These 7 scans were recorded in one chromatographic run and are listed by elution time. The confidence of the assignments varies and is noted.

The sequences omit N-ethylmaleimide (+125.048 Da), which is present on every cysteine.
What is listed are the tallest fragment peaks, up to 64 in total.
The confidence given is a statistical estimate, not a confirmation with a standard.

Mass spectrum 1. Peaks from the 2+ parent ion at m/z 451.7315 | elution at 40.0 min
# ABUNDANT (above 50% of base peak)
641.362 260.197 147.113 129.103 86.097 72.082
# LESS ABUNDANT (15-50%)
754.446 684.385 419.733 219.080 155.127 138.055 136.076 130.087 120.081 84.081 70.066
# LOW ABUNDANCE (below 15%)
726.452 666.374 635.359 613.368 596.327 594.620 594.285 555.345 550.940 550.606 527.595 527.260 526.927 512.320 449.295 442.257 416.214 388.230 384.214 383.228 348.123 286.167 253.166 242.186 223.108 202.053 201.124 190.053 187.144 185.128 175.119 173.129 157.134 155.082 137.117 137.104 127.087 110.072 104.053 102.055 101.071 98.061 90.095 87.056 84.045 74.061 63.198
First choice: AM(ox)ELGVMK(+8)
Assignment confidence: 85%
Alternative assignments: none
Theoretical neutral mass: 901.4493 Da
Intensity explained: 34%
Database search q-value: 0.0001
Protein's organism: Drosophila melanogaster
Measured neutral mass: 901.448 Da
Labelled peaks: 86.097 is immonium L/I, 72.082 is immonium V, 419.733 is p-CH4SO^2, 684.385 is y6, 155.127 is y1, 219.080 is b2, 155.082 is b2-CH4SO, 137.117 is y1-H2O, 102.055 is immonium E, 286.167 is y2, 442.257 is y4, 384.214 is y7-CH4SO^2, 104.053 is immonium M, 416.214 is y7^2, 84.045 is immonium E-H2O, 555.345 is y5, 348.123 is b3, 666.374 is y6-H2O

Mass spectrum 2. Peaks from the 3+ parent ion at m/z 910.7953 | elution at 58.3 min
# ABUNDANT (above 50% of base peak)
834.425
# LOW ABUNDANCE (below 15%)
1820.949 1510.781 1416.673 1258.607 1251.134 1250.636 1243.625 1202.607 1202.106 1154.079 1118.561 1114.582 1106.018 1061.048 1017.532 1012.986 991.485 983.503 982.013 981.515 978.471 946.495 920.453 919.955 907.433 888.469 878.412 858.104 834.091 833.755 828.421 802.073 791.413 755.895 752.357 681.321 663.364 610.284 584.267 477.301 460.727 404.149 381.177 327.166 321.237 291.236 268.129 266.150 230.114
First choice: SAAPPADSAAAPAAAPAVEK(+8)AEDADGEK(+8)K(+8)
Assignment confidence: 99%
Alternative assignments: none
Theoretical neutral mass: 2729.3570 Da
Intensity explained: 76%
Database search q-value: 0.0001
Protein's organism: Drosophila melanogaster
Measured neutral mass: 2729.364 Da
Labelled peaks: 834.425 is y26^3, 1202.607 is y25^2, 1061.048 is y22^2, 1251.134 is y26^2, 858.104 is y27^3, 982.013 is y20^2, 381.177 is internal-PPAD, 755.895 is y14^2, 1510.781 is y14, 946.495 is y19^2, 477.301 is y4, 230.114 is b3, 1118.561 is y23^2, 663.364 is y6, 1017.532 is y21^2, 1820.949 is y18, 978.471 is y9, 327.166 is b4, 610.284 is b7, 291.236 is y2, 1243.625 is y11, 1154.079 is y24^2, 266.150 is internal-APP, 1114.582 is y10, 907.433 is y8, 791.413 is y15^2

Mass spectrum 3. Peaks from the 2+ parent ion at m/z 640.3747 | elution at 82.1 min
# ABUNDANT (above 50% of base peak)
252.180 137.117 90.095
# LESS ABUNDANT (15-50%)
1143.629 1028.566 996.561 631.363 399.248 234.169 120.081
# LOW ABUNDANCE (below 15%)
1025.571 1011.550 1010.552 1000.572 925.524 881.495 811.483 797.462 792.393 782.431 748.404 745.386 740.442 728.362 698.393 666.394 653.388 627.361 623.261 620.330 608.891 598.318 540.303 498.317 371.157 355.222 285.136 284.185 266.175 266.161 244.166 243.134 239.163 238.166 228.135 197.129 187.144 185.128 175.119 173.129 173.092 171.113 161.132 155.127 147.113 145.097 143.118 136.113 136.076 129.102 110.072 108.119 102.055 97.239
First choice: K(+8)FANALEVFPK(+8)
Assignment confidence: 99%
Alternative assignments: none
Theoretical neutral mass: 1278.7307 Da
Intensity explained: 69%
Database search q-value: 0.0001
Protein's organism: Drosophila melanogaster
Measured neutral mass: 1278.735 Da
Labelled peaks: 252.180 is y2, 137.117 is y1-H2O, 996.561 is y9, 1143.629 is y10, 1028.566 is b9, 120.081 is immonium F, 631.363 is p-H2O^2, 399.248 is y3, 234.169 is y2-H2O, 155.127 is y1, 881.495 is b8, 925.524 is y8, 498.317 is y4, 782.431 is b7, 284.185 is b2, 740.442 is y6, 811.483 is y7, 627.361 is y5, 185.128 is internal-AL, 355.222 is b3, 1000.572 is a9, 102.055 is immonium E, 540.303 is b5, 266.175 is b2-H2O, 1011.550 is b9-H2O isotope, 653.388 is b6, 243.134 is internal-LE, 1010.552 is b9-H2O

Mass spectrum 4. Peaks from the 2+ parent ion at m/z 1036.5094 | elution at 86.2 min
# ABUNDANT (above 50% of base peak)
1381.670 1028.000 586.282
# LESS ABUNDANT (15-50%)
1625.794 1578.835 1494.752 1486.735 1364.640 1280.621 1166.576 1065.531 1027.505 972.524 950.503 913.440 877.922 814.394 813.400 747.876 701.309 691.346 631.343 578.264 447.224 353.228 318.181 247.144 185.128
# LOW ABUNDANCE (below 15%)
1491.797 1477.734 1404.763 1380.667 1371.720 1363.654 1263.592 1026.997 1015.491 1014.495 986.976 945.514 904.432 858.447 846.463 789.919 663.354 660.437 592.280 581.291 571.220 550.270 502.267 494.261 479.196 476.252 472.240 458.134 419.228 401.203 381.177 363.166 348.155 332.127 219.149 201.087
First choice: VFAEMITNTDK(+8)LDNASER(+10)
Assignment confidence: 99%
Alternative assignments: none
Theoretical neutral mass: 2071.0011 Da
Intensity explained: 76%
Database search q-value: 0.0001
Protein's organism: Drosophila melanogaster
Measured neutral mass: 2071.004 Da
Labelled peaks: 1381.670 is y12, 1028.000 is p-NH3^2, 586.282 is y5, 1027.505 is p-H2O^2, 1280.621 is y11, 1494.752 is y13, 578.264 is b5, 913.440 is y16^2, 950.503 is y8, 447.224 is b4, 814.394 is y7, 1166.576 is y10, 813.400 is y14^2, 691.346 is b6, 701.309 is y6, 1065.531 is y9, 185.128 is y1, 1625.794 is y14, 1486.735 is b13, 247.144 is b2, 318.181 is b3, 877.922 is y15^2, 747.876 is y13^2, 1364.640 is y12-NH3, 219.149 is a2, 479.196 is internal-FAEM, 986.976 is y17^2, 401.203 is y3, 332.127 is internal-AEM, 550.270 is a5, 1263.592 is y11-NH3, 348.155 is internal-FAE, 1363.654 is y12-H2O, 1477.734 is y13-NH3, 472.240 is y4, 904.432 is y16-H2O^2, 1371.720 is b12, 663.354 is a6, 201.087 is internal-AE, 419.228 is a4

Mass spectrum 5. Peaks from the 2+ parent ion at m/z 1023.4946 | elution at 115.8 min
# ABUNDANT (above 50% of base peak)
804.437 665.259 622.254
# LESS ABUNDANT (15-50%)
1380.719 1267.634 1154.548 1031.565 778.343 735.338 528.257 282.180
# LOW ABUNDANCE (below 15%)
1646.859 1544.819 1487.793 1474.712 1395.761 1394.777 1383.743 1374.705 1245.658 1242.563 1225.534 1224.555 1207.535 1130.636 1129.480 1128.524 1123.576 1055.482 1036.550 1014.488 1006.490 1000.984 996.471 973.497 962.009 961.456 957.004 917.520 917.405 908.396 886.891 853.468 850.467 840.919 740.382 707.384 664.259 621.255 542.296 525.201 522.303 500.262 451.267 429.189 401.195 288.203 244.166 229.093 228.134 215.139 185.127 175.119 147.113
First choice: NNN(deam)GTGLEDVNIPGQAYLR
Assignment confidence: 80%
Alternative assignments: none
Measured neutral mass: 2044.975 Da
Labelled peaks: 804.437 is y7, 1031.565 is y9, 1245.658 is y11, 1374.705 is y12, 917.520 is y8, 1242.563 is b12, 1225.534 is b12-NH3, 1014.488 is p-H2O^2, 175.119 is y1, 1130.636 is y10, 1544.819 is y14, 522.303 is y4, 451.267 is y3, 1224.555 is b12-H2O, 1487.793 is y13, 707.384 is y6, 1129.480 is b11, 288.203 is y2, 229.093 is b2

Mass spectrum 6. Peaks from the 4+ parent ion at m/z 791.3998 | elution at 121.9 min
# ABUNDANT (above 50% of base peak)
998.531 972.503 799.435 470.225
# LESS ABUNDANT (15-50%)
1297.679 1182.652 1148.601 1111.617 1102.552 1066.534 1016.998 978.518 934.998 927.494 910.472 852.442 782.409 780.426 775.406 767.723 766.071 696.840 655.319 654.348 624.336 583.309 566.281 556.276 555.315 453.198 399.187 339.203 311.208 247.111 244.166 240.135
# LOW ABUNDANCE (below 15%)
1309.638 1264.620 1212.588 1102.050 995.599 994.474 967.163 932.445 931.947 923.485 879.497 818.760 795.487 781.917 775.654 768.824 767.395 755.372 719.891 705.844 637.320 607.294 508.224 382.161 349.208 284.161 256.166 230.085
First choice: VM(ox)FNVTSAPDKSPNEYEIQSLHLTGVLR isolated at M+1
Assignment confidence: 70%
Alternative assignments: VM(ox)FN(deam)VTSAPDKSPNEYEIQSLHLTGVLR (10%)
Measured neutral mass: 3161.570 Da (M+1 peak)
Labelled peaks for the leading candidate: 972.503 is y26^3, 852.442 is y23^3, 247.111 is b2, 766.071 is y20^3, 1148.601 is y20^2, 978.518 is y17^2, 934.998 is y16^2, 795.487 is y7, 923.485 is y25^3, 607.294 is b5, 508.224 is b4, 995.599 is y9, 818.760 is y22^3

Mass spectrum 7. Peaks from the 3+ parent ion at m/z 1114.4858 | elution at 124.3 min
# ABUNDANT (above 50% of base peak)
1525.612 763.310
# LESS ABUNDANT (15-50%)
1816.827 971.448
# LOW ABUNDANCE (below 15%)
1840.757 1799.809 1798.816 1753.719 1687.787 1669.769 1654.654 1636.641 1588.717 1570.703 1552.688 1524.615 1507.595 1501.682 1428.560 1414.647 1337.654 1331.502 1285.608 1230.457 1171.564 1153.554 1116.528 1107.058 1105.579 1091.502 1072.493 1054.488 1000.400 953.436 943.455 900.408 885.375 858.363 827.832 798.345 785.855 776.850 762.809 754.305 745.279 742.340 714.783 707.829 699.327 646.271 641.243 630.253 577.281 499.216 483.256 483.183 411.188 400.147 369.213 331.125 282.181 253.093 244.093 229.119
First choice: DHTEFDLLTVNESSVEPPTDDDSSCNSPR(+10)
Assignment confidence: 99%
Alternative assignments: none
Theoretical neutral mass: 3340.4189 Da
Intensity explained: 93%
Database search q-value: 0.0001
Protein's organism: Drosophila melanogaster
Measured neutral mass: 3340.436 Da
Labelled peaks: 763.310 is y13^2, 1525.612 is y13, 1816.827 is b16, 971.448 is b8, 1153.554 is b10-H2O, 1654.654 is y14, 858.363 is b7, 1428.560 is y12, 707.829 is b12^2, 1072.493 is b9, 1054.488 is b9-H2O, 1171.564 is b10, 244.093 is internal-NE, 577.281 is b10-H2O^2, 714.783 is y12^2, 1414.647 is b12, 745.279 is b6, 885.375 is y7, 1636.641 is y14-H2O, 1285.608 is b11, 282.181 is y2, 1570.703 is b14-H2O, 1669.769 is b15-H2O, 1000.400 is y8, 1507.595 is y13-H2O, 1687.787 is b15, 1799.809 is b16-NH3, 630.253 is b5, 1230.457 is y10, 411.188 is internal-PPTD, 754.305 is y13-H2O^2, 943.455 is a8, 369.213 is y3, 1501.682 is b13, 1753.719 is y15, 331.125 is internal-NES, 827.832 is y14^2, 953.436 is b8-H2O, 785.855 is b14-H2O^2, 798.345 is y6, 1331.502 is y11, 1588.717 is b14, 641.243 is internal-PPTDDD, 900.408 is b16-NH3^2, 253.093 is b2, 483.183 is b4, 229.119 is internal-DL, 1840.757 is y16, 742.340 is b13-H2O^2, 483.256 is y4, 1798.816 is b16-H2O

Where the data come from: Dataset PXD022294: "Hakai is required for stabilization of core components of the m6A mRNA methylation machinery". The sample is from Drosophila melanogaster. Conditions of this sample: strain: S2R+; material: cells; silac mix: Hakai knockdown (heavy) vs lacZ control knockdown (light), forward. The digestion used trypsin. Tandem mass spectra were obtained on Q Exactive Plus by means of HCD fragmentation.